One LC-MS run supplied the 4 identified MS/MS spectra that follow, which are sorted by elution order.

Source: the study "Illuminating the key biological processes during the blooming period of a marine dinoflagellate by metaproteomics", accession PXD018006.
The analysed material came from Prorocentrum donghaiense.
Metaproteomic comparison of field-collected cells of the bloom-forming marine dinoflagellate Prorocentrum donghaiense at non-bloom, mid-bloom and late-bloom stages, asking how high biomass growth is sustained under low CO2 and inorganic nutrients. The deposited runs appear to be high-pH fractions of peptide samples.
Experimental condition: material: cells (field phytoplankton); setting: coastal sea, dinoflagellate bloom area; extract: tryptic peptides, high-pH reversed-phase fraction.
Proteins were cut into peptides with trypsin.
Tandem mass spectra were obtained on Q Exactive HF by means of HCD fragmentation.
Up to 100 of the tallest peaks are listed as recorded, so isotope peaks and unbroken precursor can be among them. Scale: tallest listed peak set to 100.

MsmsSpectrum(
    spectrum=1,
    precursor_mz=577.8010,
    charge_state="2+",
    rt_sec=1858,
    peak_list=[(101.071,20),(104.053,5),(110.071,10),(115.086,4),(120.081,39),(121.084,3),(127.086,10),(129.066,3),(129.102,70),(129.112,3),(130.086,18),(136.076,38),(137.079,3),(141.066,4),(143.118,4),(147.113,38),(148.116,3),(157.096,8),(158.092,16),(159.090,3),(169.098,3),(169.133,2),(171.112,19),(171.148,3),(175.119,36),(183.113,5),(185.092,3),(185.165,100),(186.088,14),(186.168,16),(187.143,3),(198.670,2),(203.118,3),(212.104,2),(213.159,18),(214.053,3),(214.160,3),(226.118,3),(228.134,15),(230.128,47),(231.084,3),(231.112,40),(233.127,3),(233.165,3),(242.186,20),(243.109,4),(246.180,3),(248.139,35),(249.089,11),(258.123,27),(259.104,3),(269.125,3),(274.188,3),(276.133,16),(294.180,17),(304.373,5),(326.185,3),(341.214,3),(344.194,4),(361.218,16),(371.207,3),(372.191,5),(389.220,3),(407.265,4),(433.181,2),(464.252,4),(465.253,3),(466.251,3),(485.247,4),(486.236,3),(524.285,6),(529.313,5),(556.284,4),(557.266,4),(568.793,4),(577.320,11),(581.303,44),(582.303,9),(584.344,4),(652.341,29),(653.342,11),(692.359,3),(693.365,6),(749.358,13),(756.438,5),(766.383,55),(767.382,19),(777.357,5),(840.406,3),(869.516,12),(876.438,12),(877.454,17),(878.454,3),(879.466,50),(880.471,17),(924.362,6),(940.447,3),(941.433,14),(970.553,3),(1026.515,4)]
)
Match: QFLNAGYSVR
Confidence: 99%
Mods: none
Formula: C52H79N15O15
Precursor mass error: -0.5 ppm
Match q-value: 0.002
Neutral mass: 1153.587 Da
Fragment annotation: 766.383 -> y7+, 879.466 -> y8+, 581.303 -> y5+, 120.081 -> imm. F, 136.076 -> imm. Y, 175.119 -> y1+, 248.139 -> a2+, 652.341 -> y6+, 258.123 -> b2-H2O+, 101.071 -> a1+, 767.382 -> y7+ iso1, 880.471 -> y8+ iso1, 158.092 -> y1-NH3+, 276.133 -> b2+, 361.218 -> y3+, 228.134 -> int(LN), 186.088 -> int(NA), 749.358 -> y7-NH3+, 653.342 -> y6+ iso1, 582.303 -> y5+ iso1, 524.285 -> y4+, 372.191 -> b3-NH3+, 777.357 -> b7-NH3+, 557.266 -> b5-NH3+, 243.109 -> int(NAG), 556.284 -> b5-H2O+, 568.793 -> precursor-H2O++, 344.194 -> y3-NH3+, 485.247 -> b4-H2O+, 371.207 -> b3-H2O+, 129.112 -> imm. R, 389.220 -> b3+, 121.084 -> imm. F iso1, 274.188 -> y2+, 486.236 -> b4-NH3+, 259.104 -> b2-NH3+, 129.066 -> int(AG), 137.079 -> imm. Y iso1

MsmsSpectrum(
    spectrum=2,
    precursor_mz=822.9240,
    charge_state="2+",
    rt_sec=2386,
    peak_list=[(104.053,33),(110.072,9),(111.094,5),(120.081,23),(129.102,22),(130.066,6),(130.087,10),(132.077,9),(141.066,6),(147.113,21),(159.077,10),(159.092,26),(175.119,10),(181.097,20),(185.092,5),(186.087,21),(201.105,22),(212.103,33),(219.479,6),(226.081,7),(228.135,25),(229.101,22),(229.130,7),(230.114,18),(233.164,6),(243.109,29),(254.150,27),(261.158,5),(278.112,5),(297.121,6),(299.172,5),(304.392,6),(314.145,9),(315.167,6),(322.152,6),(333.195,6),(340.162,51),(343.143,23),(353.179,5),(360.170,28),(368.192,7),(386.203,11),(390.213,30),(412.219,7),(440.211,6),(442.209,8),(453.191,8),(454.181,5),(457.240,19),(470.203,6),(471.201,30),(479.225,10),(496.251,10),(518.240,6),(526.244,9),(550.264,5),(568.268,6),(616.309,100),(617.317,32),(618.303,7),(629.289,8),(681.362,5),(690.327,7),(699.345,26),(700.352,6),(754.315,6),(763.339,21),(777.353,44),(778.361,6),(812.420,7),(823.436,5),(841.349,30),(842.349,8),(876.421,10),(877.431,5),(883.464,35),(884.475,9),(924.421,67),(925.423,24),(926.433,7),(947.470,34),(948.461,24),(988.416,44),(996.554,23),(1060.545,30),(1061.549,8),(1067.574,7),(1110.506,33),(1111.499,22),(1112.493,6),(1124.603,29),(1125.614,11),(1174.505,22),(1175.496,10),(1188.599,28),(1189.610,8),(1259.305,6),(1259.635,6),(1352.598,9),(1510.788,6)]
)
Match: ASLNAGAIAIM(ox)PEGWK
Confidence: 99%
Mods: oxidation on M11
Formula: C73H117N19O22S
Precursor mass error: -0.4 ppm
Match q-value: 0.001
Neutral mass: 1643.833 Da
Fragment annotation: 616.309 -> y5+, 883.464 -> y8-CH4SO+, 947.470 -> y8+, 104.053 -> imm. M, 617.317 -> y5+ iso1, 390.213 -> y3+, 1060.545 -> y9+, 243.109 -> int(NAG), 1124.603 -> y11-CH4SO+, 1188.599 -> y11+, 254.150 -> b3-H2O+, 159.092 -> imm. W, 699.345 -> y6-CH4SO+, 996.554 -> y9-CH4SO+, 129.102 -> y1-H2O+, 147.113 -> y1+, 763.339 -> y6+, 457.240 -> b5+, 386.203 -> b4+, 1125.614 -> y11-CH4SO+ iso1, 496.251 -> b6-H2O+, 876.421 -> y7+, 159.077 -> b2+, 130.087 -> y1-NH3+, 884.475 -> y8-CH4SO+ iso1, 314.145 -> int(NAGA), 1061.549 -> y9+ iso1, 1189.610 -> y11+ iso1, 368.192 -> b4-H2O+, 333.195 -> y2+, 440.211 -> b5-NH3+, 141.066 -> b2-H2O+, 470.203 -> int(PEGW), 1259.635 -> y12+, 700.352 -> y6-CH4SO+ iso1, 568.268 -> b7-NH3+, 315.167 -> int(SLN), 877.431 -> y7+ iso1, 299.172 -> int(LNA), 681.362 -> b8-NH3+

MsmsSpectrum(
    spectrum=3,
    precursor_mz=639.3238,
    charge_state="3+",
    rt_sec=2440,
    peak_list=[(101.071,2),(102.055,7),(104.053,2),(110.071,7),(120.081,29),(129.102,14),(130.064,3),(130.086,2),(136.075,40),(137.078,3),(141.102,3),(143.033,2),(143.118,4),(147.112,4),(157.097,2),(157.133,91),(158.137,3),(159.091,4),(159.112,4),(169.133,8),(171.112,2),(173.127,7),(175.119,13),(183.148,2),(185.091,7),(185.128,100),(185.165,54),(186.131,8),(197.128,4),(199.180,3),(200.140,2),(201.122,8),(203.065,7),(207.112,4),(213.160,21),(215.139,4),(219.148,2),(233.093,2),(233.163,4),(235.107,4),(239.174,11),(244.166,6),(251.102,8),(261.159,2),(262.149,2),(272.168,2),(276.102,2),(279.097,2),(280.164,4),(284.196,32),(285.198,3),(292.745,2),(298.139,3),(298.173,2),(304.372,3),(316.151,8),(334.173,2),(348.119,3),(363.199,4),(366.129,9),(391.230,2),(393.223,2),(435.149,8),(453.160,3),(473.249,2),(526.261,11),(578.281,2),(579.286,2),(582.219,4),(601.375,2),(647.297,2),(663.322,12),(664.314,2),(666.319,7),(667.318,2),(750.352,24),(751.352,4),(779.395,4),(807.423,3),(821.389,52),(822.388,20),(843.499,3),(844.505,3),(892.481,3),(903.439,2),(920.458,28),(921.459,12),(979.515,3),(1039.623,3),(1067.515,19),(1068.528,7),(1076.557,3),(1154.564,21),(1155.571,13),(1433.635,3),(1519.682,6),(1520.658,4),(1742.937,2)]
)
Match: ALVISDYSFVASHYTSR
Confidence: 99%
Mods: none
Formula: C87H130N22O27
Precursor mass error: +1.0 ppm
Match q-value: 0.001
Neutral mass: 1914.950 Da
Fragment annotation: 185.128 -> b2+, 157.133 -> a2+, 185.165 -> int(LV-CO), 821.389 -> y7+, 136.075 -> imm. Y, 284.196 -> b3+, 120.081 -> imm. F, 920.458 -> y8+, 750.352 -> y6+, 1154.564 -> y10+, 213.160 -> int(LV), 822.388 -> y7+ iso1, 1067.515 -> y9+, 1155.571 -> y10+ iso1, 175.119 -> y1+, 663.322 -> y5+, 921.459 -> y8+ iso1, 526.261 -> y4+, 366.129 -> int(SDY), 251.102 -> int(YS), 201.122 -> int(IS), 316.151 -> int(ISD), 186.131 -> b2+ iso1, 203.065 -> int(SD), 173.127 -> int(IS-CO), 110.071 -> imm. H, 1519.682 -> y13+, 751.352 -> y6+ iso1, 235.107 -> int(SF), 143.118 -> int(VA-CO), 363.199 -> y3+, 207.112 -> int(SF-CO), 348.119 -> int(SDY-H2O), 158.137 -> a2+ iso1, 298.139 -> int(ISD-H2O), 453.160 -> int(SDYS), 285.198 -> b3+ iso1, 137.078 -> imm. Y iso1, 279.097 -> int(DY), 903.439 -> y8-NH3+, 171.112 -> int(VA), 262.149 -> y2+, 233.093 -> int(YS-H2O), 334.173 -> int(SFV)

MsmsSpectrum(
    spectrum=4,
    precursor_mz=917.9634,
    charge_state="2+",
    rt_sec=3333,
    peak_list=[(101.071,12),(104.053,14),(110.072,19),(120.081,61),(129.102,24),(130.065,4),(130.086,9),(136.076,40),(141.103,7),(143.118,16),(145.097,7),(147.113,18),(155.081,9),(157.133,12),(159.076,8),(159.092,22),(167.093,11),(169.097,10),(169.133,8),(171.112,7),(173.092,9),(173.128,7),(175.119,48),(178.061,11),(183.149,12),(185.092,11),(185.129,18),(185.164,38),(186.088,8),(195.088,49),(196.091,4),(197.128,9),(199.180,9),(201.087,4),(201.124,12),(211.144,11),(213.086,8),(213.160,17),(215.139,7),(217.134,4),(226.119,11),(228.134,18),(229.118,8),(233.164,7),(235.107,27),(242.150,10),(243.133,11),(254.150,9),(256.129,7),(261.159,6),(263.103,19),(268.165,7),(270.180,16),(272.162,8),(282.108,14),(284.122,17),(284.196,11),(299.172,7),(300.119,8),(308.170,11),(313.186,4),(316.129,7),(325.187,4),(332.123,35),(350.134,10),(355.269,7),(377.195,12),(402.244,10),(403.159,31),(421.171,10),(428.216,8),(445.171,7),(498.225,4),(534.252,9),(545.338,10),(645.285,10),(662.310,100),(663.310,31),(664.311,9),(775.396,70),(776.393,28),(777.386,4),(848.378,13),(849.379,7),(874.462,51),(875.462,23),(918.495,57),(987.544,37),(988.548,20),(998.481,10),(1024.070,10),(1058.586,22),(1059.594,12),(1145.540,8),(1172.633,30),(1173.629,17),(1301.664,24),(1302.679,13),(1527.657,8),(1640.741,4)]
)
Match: DFSALENALVLPGMAMR
Confidence: 99%
Mods: none
Formula: C80H131N21O24S2
Precursor mass error: +0.3 ppm
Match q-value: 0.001
Neutral mass: 1833.912 Da
Fragment annotation: 662.310 -> y6+, 775.396 -> y7+, 120.081 -> imm. F, 874.462 -> y8+, 175.119 -> y1+, 185.164 -> int(LV-CO), 987.544 -> y9+, 332.123 -> b3-H2O+, 403.159 -> b4-H2O+, 663.310 -> y6+ iso1, 1172.633 -> y11+, 776.393 -> y7+ iso1, 235.107 -> a2+, 1301.664 -> y12+, 875.462 -> y8+ iso1, 1058.586 -> y10+, 988.548 -> y9+ iso1, 263.103 -> b2+, 185.129 -> int(AL), 1173.629 -> y11+ iso1, 213.160 -> int(LV), 104.053 -> imm. M, 848.378 -> b8+, 1059.594 -> y10+ iso1, 377.195 -> y3+, 183.149 -> int(LP-CO), 157.133 -> int(AL-CO), 243.133 -> int(LE), 284.196 -> int(ALV), 211.144 -> int(LP), 645.285 -> b6-H2O+, 350.134 -> b3+, 421.171 -> b4+, 664.311 -> y6+ iso2, 155.081 -> int(PG), 534.252 -> b5+, 254.150 -> int(SAL-H2O), 186.088 -> int(NA), 428.216 -> int(ALEN), 159.076 -> int(SA), 272.162 -> int(SAL), 268.165 -> int(LPG), 299.172 -> int(NAL), 215.139 -> int(LE-CO), 849.379 -> b8+ iso1